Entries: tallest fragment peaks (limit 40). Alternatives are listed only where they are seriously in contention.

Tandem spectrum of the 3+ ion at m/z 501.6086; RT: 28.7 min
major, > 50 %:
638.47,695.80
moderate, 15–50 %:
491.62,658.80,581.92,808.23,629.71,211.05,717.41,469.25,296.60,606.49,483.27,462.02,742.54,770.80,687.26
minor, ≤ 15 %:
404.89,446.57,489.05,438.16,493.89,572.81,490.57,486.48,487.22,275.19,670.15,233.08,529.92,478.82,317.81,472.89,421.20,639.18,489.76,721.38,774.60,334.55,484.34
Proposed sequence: LNIKLLSDDTDAGK
Conf.: 99%
Modified residues: none | Monoisotopic mass: 1501.7988 Da | Mass error: +3.4 ppm | Backbone bonds with an ion: 7 of 13 | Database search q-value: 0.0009 | Species: Lactiplantibacillus plantarum | Precursor neutral mass: 1501.804 Da | Order taken from the database: L1-N2, T10-D11, A12-K14
Assignments: {"y12 2+": 638.47, "y13 2+ or b6": 695.80, "y5": 491.62, "y11 2+": 581.92, "y8": 808.23, "b4": 469.25, "y8 2+": 404.89, "y3": 275.19, "y7": 721.38}

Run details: Origin (species): Lactiplantibacillus plantarum WCFS1. Recorded for this sample: strain: WCFS1; material: culture supernatant proteins; medium: chemically defined medium; extract: TCA precipitation, SDS-PAGE gel slices; genotype: lgt deletion mutant; fraction: gel slice 5. Digestion of the proteins employed trypsin. Instrument: LTQ Orbitrap, CID. The fragment scans are low resolution (about ±0.5 m/z).